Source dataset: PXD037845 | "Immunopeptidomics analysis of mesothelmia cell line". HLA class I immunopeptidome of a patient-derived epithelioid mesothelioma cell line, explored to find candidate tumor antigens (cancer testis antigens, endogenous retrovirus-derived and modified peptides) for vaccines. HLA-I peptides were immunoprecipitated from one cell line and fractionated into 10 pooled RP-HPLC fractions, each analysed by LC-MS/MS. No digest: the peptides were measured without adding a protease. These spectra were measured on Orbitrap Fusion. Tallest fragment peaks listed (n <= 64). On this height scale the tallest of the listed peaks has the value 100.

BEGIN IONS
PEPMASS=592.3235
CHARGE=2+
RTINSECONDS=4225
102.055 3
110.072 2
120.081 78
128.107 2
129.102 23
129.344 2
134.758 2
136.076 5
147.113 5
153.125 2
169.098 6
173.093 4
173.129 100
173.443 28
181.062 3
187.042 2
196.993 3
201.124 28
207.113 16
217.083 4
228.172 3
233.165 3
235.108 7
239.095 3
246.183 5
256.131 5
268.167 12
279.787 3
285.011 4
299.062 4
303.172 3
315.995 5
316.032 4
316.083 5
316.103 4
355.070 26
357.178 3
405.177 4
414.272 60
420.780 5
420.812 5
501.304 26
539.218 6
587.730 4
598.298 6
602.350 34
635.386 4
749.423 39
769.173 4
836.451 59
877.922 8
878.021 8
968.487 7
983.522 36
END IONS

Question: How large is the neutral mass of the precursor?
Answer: 1182.632 Da, the result of (m/z minus 1.00728) times 2.

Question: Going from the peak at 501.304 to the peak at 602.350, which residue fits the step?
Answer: gap=101.046; residue=threonine (T); residue mass=101.048

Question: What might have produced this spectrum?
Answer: SLFSFTSPAVK, very high

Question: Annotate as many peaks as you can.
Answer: 147.113 y1, 246.183 y2, 414.272 y4, 501.304 y5, 602.350 y6, 749.423 y7, 836.451 y8, 983.522 y9, 201.124 b2, 129.102 y1-H2O, 228.172 y2-H2O, 173.129 a2, 169.098 PA internal, 207.113 FS-CO internal, 235.108 FS internal, 256.131 SPA internal, 268.167 PAV internal, 357.178 TSPA internal, 120.081 imm(F)

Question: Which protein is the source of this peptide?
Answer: Mothers against decapentaplegic homolog 5 (SMAD5, Q99717), residues 6 to 16; it is shared, with other genes numbering 2.

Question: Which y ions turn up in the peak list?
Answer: y1, y2, y4, y5, y6, y7, y8 and y9.

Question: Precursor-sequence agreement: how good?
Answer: Error +3.4 ppm vs. calculated m/z 592.3215.

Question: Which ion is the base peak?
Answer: The peak at m/z 173.129 is the ion a2, which here means the first 2 residues (SL), charge 1+, minus CO.